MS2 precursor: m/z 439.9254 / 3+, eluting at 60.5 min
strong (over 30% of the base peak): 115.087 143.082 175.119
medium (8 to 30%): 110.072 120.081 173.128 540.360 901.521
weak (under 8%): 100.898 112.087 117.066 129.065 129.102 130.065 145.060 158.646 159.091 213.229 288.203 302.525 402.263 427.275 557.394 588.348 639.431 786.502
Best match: AAGSLDFVLIRR - 0.90
Mods: none
Molecular formula: C59H100N18O16
Calculated monoisotopic mass: 1316.7565 Da
Intensity explained: 82%
Peak identities: 175.119 is y1; 557.394 is y4; 402.263 is y6(2+); 588.348 is y10(2+); 143.082 is b2; 427.275 is y3-NH3; 540.360 is y4-NH3; 639.431 is y5-NH3; 786.502 is y6-NH3; 901.521 is y7-NH3; 115.087 is a2; 117.066 is GS-CO internal; 129.065 is AG internal; 145.060 is GS internal; 112.087 is Imm-R-NH3; 120.081 is Imm-F

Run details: Taxon: Microbacterium sp. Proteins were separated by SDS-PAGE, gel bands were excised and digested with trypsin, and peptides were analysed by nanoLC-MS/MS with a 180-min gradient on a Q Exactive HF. Sample details: strain: HG3. Digest: trypsin. Measured on Q Exactive HF.